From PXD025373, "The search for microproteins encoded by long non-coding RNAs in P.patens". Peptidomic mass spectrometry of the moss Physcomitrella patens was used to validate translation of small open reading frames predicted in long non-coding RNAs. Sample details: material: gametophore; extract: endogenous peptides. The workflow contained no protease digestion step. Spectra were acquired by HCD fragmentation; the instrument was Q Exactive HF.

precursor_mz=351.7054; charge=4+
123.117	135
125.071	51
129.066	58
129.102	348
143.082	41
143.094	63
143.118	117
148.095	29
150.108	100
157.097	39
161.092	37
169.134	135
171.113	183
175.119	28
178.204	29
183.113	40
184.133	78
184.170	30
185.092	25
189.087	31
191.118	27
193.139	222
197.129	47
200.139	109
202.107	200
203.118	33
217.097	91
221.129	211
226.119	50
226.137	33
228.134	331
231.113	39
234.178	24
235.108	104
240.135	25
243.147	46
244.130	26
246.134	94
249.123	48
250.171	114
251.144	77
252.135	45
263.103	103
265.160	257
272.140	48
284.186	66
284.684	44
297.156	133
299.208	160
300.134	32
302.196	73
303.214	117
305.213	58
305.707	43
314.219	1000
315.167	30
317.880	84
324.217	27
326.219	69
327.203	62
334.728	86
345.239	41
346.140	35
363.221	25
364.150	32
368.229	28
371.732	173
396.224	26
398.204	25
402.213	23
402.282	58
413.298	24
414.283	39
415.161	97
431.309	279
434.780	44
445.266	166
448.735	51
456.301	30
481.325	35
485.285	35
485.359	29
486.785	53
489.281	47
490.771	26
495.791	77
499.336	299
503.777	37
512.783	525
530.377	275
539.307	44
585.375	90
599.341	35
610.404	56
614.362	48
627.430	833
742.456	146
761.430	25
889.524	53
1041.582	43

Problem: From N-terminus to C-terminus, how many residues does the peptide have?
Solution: 13 residues.

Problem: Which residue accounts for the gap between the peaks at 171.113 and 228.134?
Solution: A gap of 57.021 fits glycine (G), residue mass 57.021.

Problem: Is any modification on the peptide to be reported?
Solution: The answer is no.

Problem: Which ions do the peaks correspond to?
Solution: 303.214 [y2]; 431.309 [y3]; 530.377 [y4]; 627.430 [y5]; 314.219 [y5^2]; 742.456 [y6]; 371.732 [y6^2]; 889.524 [y7]; 445.266 [y7^2]; 495.791 [y8^2]; 539.307 [y9^2]; 171.113 [b2]; 228.134 [b3]; 327.203 [b4]; 129.102 [y1-18]; 413.298 [y3-18]; 414.283 [y3-17]; 610.404 [y5-17]; 305.707 [y5-17^2]; 363.221 [y6-17^2]; 486.785 [y8-18^2]; 396.224 [b5-18]; 143.118 [a2]; 200.139 [a3]; 299.208 [a4]; 129.066 [int(AG)]; 157.097 [int(GV)]; 161.092 [int(ST-28)]; 169.134 [int(PV-28)]; 189.087 [int(ST)]; 197.129 [int(PV)]; 221.129 [int(TF-28)]; 226.119 [int(GVS-18)]; 231.113 [int(TF-18)]; 235.108 [int(FD-28)]; 244.130 [int(GVS)]; 249.123 [int(TF)]; 263.103 [int(FD)]; 315.167 [int(AGVS)]; 346.140 [int(TFD-18)]; 364.150 [int(TFD)]; 481.325 [int(PVKR)]

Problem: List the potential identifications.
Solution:
1) VAGVSTFDPVKRK, confident, 99%